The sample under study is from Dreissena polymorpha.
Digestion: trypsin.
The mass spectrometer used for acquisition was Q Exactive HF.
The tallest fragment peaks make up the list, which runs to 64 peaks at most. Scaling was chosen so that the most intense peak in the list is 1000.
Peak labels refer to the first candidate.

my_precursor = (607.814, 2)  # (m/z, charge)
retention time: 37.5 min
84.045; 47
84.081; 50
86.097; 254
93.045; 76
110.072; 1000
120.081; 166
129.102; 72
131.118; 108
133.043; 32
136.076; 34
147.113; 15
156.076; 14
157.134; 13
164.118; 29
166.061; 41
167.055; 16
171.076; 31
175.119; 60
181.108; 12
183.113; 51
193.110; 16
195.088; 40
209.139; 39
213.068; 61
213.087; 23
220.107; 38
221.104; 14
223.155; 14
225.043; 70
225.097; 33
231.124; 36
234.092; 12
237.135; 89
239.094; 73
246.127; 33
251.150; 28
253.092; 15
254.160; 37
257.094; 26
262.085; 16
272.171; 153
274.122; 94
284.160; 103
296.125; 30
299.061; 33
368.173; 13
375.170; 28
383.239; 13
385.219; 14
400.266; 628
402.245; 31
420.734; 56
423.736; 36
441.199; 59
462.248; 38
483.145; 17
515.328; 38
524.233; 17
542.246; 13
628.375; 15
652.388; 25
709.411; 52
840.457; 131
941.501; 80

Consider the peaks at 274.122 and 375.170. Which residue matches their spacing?
A gap of 101.048 fits threonine (T), residue mass 101.048.

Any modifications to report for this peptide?
Yes. The peptide carries the following: carbamidomethylation on C2.

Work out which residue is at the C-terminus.
K, that is, lysine.

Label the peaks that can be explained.
147.113,y1 +K
400.266,y3 +PR
628.375,y5 +ID
840.457,y7 +PD
420.734,y7++
941.501,y8 +T
274.122,b2 +IC(cam)
375.170,b3 +T
129.102,y1-H2O
383.239,y3-NH3
462.248,y8-H2O++
246.127,a2
441.199,int(PDID)
84.081,K-NH3 immonium
86.097,L/I immonium
133.043,C(cam) immonium

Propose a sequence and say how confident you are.
1. IC(cam)TPDIDPRK [confident]

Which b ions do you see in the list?
b2 and b3.